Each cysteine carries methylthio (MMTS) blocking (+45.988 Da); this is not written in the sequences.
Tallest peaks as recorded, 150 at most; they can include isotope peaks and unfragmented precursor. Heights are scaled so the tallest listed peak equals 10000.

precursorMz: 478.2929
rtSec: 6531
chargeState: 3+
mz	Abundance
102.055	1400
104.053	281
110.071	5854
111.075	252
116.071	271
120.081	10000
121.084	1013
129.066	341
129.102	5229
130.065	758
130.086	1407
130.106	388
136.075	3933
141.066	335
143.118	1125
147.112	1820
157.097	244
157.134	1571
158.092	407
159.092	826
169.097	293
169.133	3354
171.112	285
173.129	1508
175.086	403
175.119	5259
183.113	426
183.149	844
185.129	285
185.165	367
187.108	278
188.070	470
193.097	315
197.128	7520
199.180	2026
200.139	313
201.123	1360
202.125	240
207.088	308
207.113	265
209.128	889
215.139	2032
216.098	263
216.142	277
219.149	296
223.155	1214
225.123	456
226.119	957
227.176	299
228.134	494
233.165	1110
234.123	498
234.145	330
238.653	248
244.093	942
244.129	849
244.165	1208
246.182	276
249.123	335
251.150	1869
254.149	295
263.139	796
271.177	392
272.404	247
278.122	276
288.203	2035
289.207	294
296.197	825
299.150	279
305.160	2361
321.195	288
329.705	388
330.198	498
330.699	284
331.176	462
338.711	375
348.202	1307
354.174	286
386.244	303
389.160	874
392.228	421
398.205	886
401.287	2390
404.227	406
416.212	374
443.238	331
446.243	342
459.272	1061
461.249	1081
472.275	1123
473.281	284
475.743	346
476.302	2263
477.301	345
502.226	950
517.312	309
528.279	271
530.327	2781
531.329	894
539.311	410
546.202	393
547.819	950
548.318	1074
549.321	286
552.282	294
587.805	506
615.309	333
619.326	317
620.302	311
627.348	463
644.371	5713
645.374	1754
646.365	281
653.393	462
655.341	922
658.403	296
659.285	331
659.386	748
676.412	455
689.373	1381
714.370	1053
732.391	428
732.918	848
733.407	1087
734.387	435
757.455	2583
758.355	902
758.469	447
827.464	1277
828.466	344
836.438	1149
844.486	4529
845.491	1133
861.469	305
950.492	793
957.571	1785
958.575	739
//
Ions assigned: 110.071 = H immonium; 644.371 = y5; 175.119 = y1; 844.486 = y7; 530.327 = y4; 757.455 = y6; 401.287 = y3; 476.302 = b4; 288.203 = y2; 957.571 = y8; 645.374 = y5 M+1; 102.055 = E immonium; 348.202 = internal PLH; 827.464 = y7-NH3; 845.491 = y7 M+1; 548.318 = internal PLHLS; 459.272 = b4-NH3; 547.819 = y9 2+; 531.329 = y4 M+1; 209.128 = b2-NH3; 659.386 = b6-NH3; 958.575 = y8 M+1; 330.198 = b6-NH3 2+; 627.348 = y5-NH3; 676.412 = b6; 539.311 = y9-NH3 2+; 158.092 = y1-NH3; 271.177 = y2-NH3; 329.705 = b6-H2O 2+; 338.711 = b6 2+; 477.301 = b4 M+1; 828.466 = y7-NH3 M+1; 386.244 = b7-H2O 2+; 658.403 = b6-H2O; 289.207 = y2 M+1; 549.321 = internal PLHLS M+1; 330.699 = b6-NH3 2+ M+1; 111.075 = H immonium M+1; 238.653 = b4 2+
Top candidate: KPLHLSLNEIIR (99%)
Elemental formula: C65H113N19O17
Calculated mass: 1431.8562 Da
Error: +0.5 ppm
Intensity explained: 37%
Protein match: Transmembrane 9 superfamily member 3 (TMN3, P40071)
Residues: 95-106
Taxon: Saccharomyces cerevisiae
Neutral mass: 1431.857 Da

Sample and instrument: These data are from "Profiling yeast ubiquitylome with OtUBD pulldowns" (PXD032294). Origin (species): Saccharomyces cerevisiae. Sample details: material: whole cell lysate, affinity pulldown eluate; medium: YPD; time: mid-exponential phase. Proteins were subjected to digestion with trypsin. The spectra were recorded on Q Exactive.